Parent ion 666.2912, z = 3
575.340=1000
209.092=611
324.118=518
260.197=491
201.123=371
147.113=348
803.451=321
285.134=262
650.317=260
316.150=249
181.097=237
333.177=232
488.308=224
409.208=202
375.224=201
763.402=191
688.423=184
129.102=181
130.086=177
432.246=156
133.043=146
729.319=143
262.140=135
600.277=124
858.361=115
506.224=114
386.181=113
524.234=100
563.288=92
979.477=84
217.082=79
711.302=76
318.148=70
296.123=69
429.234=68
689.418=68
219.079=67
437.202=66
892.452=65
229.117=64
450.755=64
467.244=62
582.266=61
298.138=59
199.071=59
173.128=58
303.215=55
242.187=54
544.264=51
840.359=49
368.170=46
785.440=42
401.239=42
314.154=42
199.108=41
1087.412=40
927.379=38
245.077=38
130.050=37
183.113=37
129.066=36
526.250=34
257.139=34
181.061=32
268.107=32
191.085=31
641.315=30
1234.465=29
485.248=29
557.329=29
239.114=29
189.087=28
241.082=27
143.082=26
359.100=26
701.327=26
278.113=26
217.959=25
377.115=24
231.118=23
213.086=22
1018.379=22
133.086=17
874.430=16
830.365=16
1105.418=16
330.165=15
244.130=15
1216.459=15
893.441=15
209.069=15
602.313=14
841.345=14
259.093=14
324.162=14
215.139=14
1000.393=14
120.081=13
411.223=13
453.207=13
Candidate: FHTVDEEC(cam)SELSMVADK (high, 99%)
Chemical formula: C83H129N21O32S2
Share of listed intensity explained: 37%
Bond coverage: 15 of 16
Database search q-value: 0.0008
Observed mass: 1995.852 Da
Interpreted peaks: 120.081 = imm. F, 129.102 = y_1-H2O, 130.086 = y_1-NH3, 133.043 = imm. C(cam), 147.113 = y_1, 244.130 = y_2-H2O, 257.139 = a_2, 262.140 = y_2, 285.134 = b_2, 316.150 = y_3-NH3, 318.148 = internal SMV, 330.165 = internal SEL, 333.177 = y_3, 359.100 = internal EC(cam)S-H2O, 368.170 = b_3-H2O, 377.115 = internal EC(cam)S, 386.181 = b_3, 432.246 = y_4, 453.207 = internal HTVD, 467.244 = b_4-H2O, 485.248 = b_4, 563.288 = y_5, 582.266 = b_5-H2O, 600.277 = b_5, 650.317 = y_6, 701.327 = a_6, 711.302 = b_6-H2O, 729.319 = b_6, 763.402 = y_7, 830.365 = a_7, 840.359 = b_7-H2O, 858.361 = b_7, 874.430 = y_8-H2O, 892.452 = y_8, 979.477 = y_9, 1087.412 = b_9-H2O, 1105.418 = b_9, 1216.459 = b_10-H2O, 1234.465 = b_10

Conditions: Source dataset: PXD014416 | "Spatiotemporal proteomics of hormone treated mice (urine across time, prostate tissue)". Taxonomy: Mus musculus. Proteolysis: trypsin. Instrument and fragmentation method: Q Exactive, HCD.